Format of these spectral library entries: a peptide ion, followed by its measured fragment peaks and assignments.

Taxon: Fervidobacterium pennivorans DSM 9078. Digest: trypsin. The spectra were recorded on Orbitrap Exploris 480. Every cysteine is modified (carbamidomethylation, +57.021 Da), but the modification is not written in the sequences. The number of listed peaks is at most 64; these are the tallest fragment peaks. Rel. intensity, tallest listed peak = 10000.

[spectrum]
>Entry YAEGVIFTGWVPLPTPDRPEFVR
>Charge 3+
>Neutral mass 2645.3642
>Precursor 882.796
120.0807 = 1626 [immonium F]
125.0709 = 4148
126.0549 = 1238
128.0703 = 474
129.0542 = 410
129.1022 = 2438
131.1175 = 503
136.0756 = 3157 [immonium Y]
147.1128 = 592
151.0861 = 392
152.0708 = 417
159.0912 = 483 [immonium W]
169.0970 = 748
172.0970 = 519
175.1189 = 1379 [y1]
187.1078 = 563
200.0555 = 1326
201.0864 = 685 [internal AE]
201.1242 = 415
207.1127 = 1608 [a2]
226.5525 = 1810
232.1178 = 10000
235.1076 = 1609 [b2]
242.1499 = 468
258.1083 = 617 [internal AEG]
259.0919 = 2661
275.2074 = 394
277.1030 = 601
286.1387 = 562 [internal EGV]
357.1746 = 637 [internal AEGV]
421.1721 = 625 [b4]
492.2444 = 1045 [a5]
520.2370 = 639 [b5]
526.2605 = 507
607.3148 = 388 [y10++]
700.3588 = 400
712.3891 = 1940 [y12++]
761.9199 = 728 [y13++]
762.4348 = 438
769.4094 = 399
803.4506 = 966 [y6]
831.4280 = 446
832.4337 = 729
854.9599 = 572 [y14++]
865.4783 = 423
933.9975 = 2202 [y16++]
945.5123 = 524
950.4533 = 501
1007.5308 = 4448 [y17++]
1064.0801 = 3848 [y18++]
1113.6093 = 504 [y19++]
1142.1179 = 1108 [y20++]
1179.6312 = 384
1196.6068 = 438 [y10-NH3]
1206.6395 = 587 [y21++]
1266.6548 = 1071
1284.5824 = 394
1353.7283 = 873
1406.7434 = 690 [y12-NH3]
1460.6995 = 378
1466.8298 = 542
1467.8141 = 494
1579.8948 = 494
1596.8043 = 637
Certainty: 99%

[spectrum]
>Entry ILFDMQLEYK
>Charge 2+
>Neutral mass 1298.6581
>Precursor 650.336
120.0806 = 5659 [immonium F]
129.1020 = 3081 [y1-H2O]
130.0854 = 723 [y1-NH3]
133.0427 = 471
136.0755 = 1848 [immonium Y]
147.1125 = 695 [y1]
155.0813 = 562
157.1333 = 479
159.0917 = 964
171.1124 = 713
173.1280 = 1021
175.1187 = 3255
183.1491 = 1289
185.1300 = 547
187.1437 = 572
199.1804 = 6763 [a2]
200.1403 = 813
201.1228 = 564
205.0981 = 444
211.1428 = 838
215.1385 = 666 [internal LE-CO]
226.5519 = 10000
227.1752 = 4168 [b2]
229.1298 = 601
233.1643 = 1441 [internal LF-CO]
239.7980 = 412
242.1493 = 439 [internal QL]
243.1347 = 515 [internal LE]
258.1436 = 456
260.1060 = 416 [internal MQ]
261.1599 = 1305 [internal LF]
262.1182 = 1409
263.1388 = 427
275.1746 = 1036
277.1178 = 404
303.1706 = 398
306.1445 = 799
310.1759 = 778 [y2]
347.2095 = 436
359.0268 = 841
359.2099 = 521
374.2431 = 1320 [b3]
375.1342 = 652 [internal DMQ]
418.1965 = 473
421.2078 = 497 [y3-H2O]
439.2218 = 761 [y3]
449.2199 = 534
552.2995 = 1016 [y4]
606.3337 = 665
617.2668 = 416
619.3474 = 413
632.3464 = 994
633.3420 = 1949
635.2857 = 476
658.3530 = 406
663.3297 = 486 [y5-NH3]
764.3201 = 493
811.4086 = 1679 [y6]
820.4579 = 548
917.5163 = 928
926.4265 = 2194 [y7]
1073.4977 = 3793 [y8]
1075.5187 = 460
1186.5940 = 866
Certainty: 99%

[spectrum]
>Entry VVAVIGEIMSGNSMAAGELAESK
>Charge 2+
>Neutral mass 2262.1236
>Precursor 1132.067
129.1021 = 742 [y1-H2O]
143.1184 = 813 [internal VA-CO]
147.1127 = 901 [y1]
171.1127 = 989 [internal VA]
171.1491 = 1409 [a2]
175.1189 = 726
199.1440 = 3668 [b2]
211.1438 = 791
213.1600 = 771 [internal VI]
226.5441 = 1562
234.1444 = 2206 [y2]
243.1337 = 857 [internal EI]
244.1658 = 1942
270.1812 = 10000 [b3]
282.1810 = 990
284.1963 = 785 [internal AVI]
300.1550 = 1895 [internal IGE]
312.1536 = 710
330.1657 = 846
341.2568 = 2607 [a4]
345.1758 = 791 [y3-H2O]
363.1873 = 1054 [y3]
368.1544 = 804
369.2493 = 4974 [b4]
383.2698 = 2283
399.2242 = 861 [internal VIGE]
434.2239 = 1769 [y4]
440.2874 = 643
470.2601 = 1141
482.3340 = 1353 [b5]
515.2252 = 604
539.3557 = 690 [b6]
547.3080 = 1703 [y5]
555.3135 = 844
569.3292 = 2066
668.3972 = 2773 [b7]
682.4144 = 1087
733.3726 = 3538 [y7]
781.4857 = 1445 [b8]
804.4097 = 3020 [y8]
805.4269 = 1020
875.4456 = 2703 [y9]
941.4590 = 684
1006.4857 = 1214 [y10]
1007.5084 = 732
1041.0236 = 631
1093.5200 = 1623 [y11]
1124.0436 = 713
1207.5533 = 1106 [y12]
1264.5804 = 3309 [y13]
1334.6321 = 816
1351.6128 = 4422 [y14]
1465.6284 = 670 [y15-NH3]
1473.7844 = 1126
1482.6560 = 5000 [y15]
1498.7272 = 708
1499.6929 = 710
1595.7366 = 1930 [y16]
1633.8250 = 2099
1634.8043 = 894
1698.8048 = 674 [b18-H2O]
1732.8867 = 939
1781.8108 = 3405 [y18]
1894.8990 = 1037 [y19]
Certainty: 99%

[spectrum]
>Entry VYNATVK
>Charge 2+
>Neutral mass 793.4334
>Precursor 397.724
120.0807 = 184
129.0659 = 318
129.1022 = 2769 [y1-H2O]
130.0655 = 468
130.0863 = 877 [y1-NH3]
132.0809 = 365
136.0757 = 10000 [immonium Y]
147.1128 = 2164 [y1]
158.0924 = 376 [internal NA-CO]
159.0917 = 1315
170.0601 = 707
173.1282 = 229
175.1183 = 368
183.1129 = 164
186.0877 = 996 [internal NA]
187.1435 = 153
201.1232 = 186 [y4-NH3++]
226.5526 = 881
228.1699 = 136 [y2-H2O]
233.0925 = 166
235.1441 = 4055 [a2]
246.1812 = 1378 [y2]
248.1605 = 1077
249.1606 = 290
254.1516 = 146
257.0923 = 221
259.1390 = 187
262.1514 = 531
263.1377 = 627 [b2]
269.1248 = 1312 [internal NAT-H2O]
276.1025 = 240
278.1144 = 1087 [internal YN]
287.1347 = 601 [internal NAT]
319.1742 = 177
347.2289 = 1166 [y3]
349.1491 = 366 [internal YNA]
368.1930 = 868
377.1804 = 316 [b3]
388.1609 = 189
400.2557 = 251 [y4-H2O]
405.1761 = 188
415.1621 = 310
418.2652 = 1028 [y4]
420.2159 = 520
430.2220 = 234
432.1875 = 776
450.1975 = 547 [internal YNAT]
488.2119 = 272
497.2663 = 146
503.2665 = 210
505.2395 = 261
514.3040 = 134 [y5-H2O]
515.2861 = 566 [y5-NH3]
519.2933 = 365
521.2648 = 359
531.2543 = 375 [b5-H2O]
532.3107 = 3391 [y5]
543.2764 = 204
549.2736 = 135 [b5]
608.2889 = 587
633.3320 = 257
677.3620 = 211 [y6-H2O]
678.3484 = 378 [y6-NH3]
695.3720 = 4180 [y6]
Certainty: 99%